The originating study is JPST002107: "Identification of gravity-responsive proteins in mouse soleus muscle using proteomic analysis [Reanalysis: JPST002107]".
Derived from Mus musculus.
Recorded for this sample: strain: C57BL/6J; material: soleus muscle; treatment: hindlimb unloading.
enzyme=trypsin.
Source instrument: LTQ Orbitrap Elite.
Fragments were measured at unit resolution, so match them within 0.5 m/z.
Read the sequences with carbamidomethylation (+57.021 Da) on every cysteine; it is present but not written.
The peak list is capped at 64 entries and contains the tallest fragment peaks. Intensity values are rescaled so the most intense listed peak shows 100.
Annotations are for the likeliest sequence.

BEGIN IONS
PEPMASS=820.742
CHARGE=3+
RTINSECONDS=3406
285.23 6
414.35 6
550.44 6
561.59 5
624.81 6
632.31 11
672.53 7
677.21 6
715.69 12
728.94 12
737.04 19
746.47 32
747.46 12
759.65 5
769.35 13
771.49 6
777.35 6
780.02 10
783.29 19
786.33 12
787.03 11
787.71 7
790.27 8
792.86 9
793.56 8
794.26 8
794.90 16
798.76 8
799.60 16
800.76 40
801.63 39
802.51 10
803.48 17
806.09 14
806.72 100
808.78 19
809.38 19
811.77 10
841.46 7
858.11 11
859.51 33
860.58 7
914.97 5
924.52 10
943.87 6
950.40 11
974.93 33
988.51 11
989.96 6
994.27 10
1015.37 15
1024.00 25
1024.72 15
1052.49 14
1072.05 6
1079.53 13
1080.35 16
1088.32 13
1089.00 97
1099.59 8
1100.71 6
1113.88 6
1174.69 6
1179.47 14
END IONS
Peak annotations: 285.23 is b2 | 632.31 is y6 | 737.04 is b12^2 or y13-H2O^2 | 746.47 is y7 | 747.46 is y7 M+1 | 841.46 is y8-H2O | 858.11 is b14^2 | 859.51 is y8 | 860.58 is y8 M+1 | 950.40 is b16^2 | 974.93 is y17^2 | 988.51 is y9 | 1024.00 is y18^2 | 1079.53 is y19-H2O^2 | 1089.00 is y19^2 | 1099.59 is b9 | 1100.71 is b9 M+1
Candidates: {"(carb)-IKEVTERAEDEEEINAELTAK": "moderate, 70%", "IK(carb)EVTERAEDEEEINAELTAK": "very low, 15%"}
Localization is not certain.
Measured neutral mass: 2459.204 Da